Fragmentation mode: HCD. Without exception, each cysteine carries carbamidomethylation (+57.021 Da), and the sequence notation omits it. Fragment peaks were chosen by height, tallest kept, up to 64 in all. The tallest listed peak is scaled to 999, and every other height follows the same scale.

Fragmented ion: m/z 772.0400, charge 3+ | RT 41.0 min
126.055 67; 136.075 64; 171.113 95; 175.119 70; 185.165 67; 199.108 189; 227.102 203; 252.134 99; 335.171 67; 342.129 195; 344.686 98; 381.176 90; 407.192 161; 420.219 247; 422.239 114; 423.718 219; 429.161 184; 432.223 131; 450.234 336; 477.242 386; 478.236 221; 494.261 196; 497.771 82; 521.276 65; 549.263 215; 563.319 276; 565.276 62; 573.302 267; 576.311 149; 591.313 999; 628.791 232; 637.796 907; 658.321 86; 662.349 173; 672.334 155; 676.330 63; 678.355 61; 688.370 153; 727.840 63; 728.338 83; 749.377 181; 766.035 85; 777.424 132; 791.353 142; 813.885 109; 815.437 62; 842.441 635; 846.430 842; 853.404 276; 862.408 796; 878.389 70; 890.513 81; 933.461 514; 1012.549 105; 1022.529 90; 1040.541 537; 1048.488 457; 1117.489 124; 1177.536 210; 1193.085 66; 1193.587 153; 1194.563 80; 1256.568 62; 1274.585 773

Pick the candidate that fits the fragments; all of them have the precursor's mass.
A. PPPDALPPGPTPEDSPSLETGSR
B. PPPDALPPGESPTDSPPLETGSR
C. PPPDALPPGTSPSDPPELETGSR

Chosen: A (PPPDALPPGPTPEDSPSLETGSR). Matched b and y ions per candidate: 19 for A, 12 for B and 11 for C.

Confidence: confident, 99%
Annotated peaks:
* 171.11 = int. PT-CO
* 175.12 = y1
* 199.11 = int. PT
* 227.10 = int. PE
* 252.13 = int. PPG
* 342.13 = int. PED
* 381.18 = int. PPDA
* 407.19 = b4
* 420.22 = y4
* 423.72 = y8++
* 429.16 = int. PEDS
* 450.23 = int. PPGPT
* 494.26 = int. PPDAL
* 549.26 = y5
* 563.32 = a6
* 573.30 = b6-H2O
* 591.31 = b6
* 628.79 = y12-H2O++
* 637.80 = y12++
* 662.35 = y6
* 688.37 = b7
* 727.84 = y14-H2O++
* 728.34 = y14-NH3++
* 749.38 = y7
* 766.04 = p-H2O+++
* 813.89 = y16++
* 842.44 = b9
* 846.43 = y8
* 853.40 = y17-H2O++
* 862.41 = y17++
* 933.46 = y9
* 1012.55 = a11
* 1022.53 = b11-H2O
* 1040.54 = b11
* 1048.49 = y10
* 1177.54 = y11
* 1256.57 = y12-H2O
* 1274.59 = y12